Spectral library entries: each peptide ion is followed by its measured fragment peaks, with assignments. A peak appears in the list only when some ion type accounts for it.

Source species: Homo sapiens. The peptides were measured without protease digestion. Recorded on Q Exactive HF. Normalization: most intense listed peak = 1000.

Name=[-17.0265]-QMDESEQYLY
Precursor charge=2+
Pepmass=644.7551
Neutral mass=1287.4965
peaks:
(101.07,97) = imm Q
(102.06,190) = imm E
(136.08,1000) = imm Y
(182.08,924) = y_1
(199.07,106) = ES-H2O internal
(215.08,58) = a_2
(217.08,98) = ES internal
(227.07,59) = DE-H2O internal
(243.08,113) = b_2
(245.08,567) = DE internal
(277.15,77) = y_2-H2O
(292.13,101) = QY internal
(295.16,125) = y_2
(327.13,87) = SEQ-H2O internal
(332.11,77) = DES internal
(345.14,229) = SEQ internal
(358.11,246) = b_3
(459.16,79) = a_4
(487.15,298) = b_4
(508.21,135) = SEQY internal
(556.17,118) = b_5-H2O
(574.18,80) = b_5
(685.21,148) = b_6-H2O
(994.34,127) = b_8
Reliability: 99%

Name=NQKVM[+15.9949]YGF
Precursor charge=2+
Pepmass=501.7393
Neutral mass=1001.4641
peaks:
(72.08,456) = imm V
(84.04,116) = imm Q-NH3
(84.08,650) = imm K-NH3
(87.06,402) = a_1
(101.07,96) = imm Q
(104.05,89) = imm M
(120.08,1000) = imm F
(136.08,814) = imm Y
(166.09,804) = y_1
(223.11,365) = y_2
(226.08,117) = b_2-NH3
(243.11,163) = b_2
(309.15,92) = b_5^2+
(354.18,36) = b_3-NH3
(368.13,41) = M[+15.9949]YG internal
(386.17,62) = y_3
(410.17,33) = VM[+15.9949]Y internal
(453.24,82) = b_4-NH3
(470.27,57) = b_4
(553.31,49) = b_5-CH4SO
(600.28,38) = b_5-NH3
(617.30,63) = b_5
(696.36,82) = y_6-CH4SO
(760.36,92) = y_6
(773.40,47) = b_7-CH4SO
(820.37,40) = b_7-NH3
Reliability: 99%

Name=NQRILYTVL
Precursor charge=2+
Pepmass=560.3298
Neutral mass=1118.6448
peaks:
(84.04,78) = imm Q-NH3
(86.10,1000) = imm L/I
(87.06,44) = a_1
(101.07,68) = imm Q
(132.10,142) = y_1
(136.08,661) = imm Y
(231.17,98) = y_2
(399.21,37) = b_3
(436.24,45) = b_7-H2O^2+
(512.30,28) = b_4
(597.38,28) = a_5
(608.35,25) = y_5
(625.38,109) = b_5
(788.44,99) = b_6
(861.50,27) = a_7
(871.47,215) = b_7-H2O
(889.48,125) = b_7
(960.56,29) = a_8
(988.56,27) = b_8
Reliability: 99%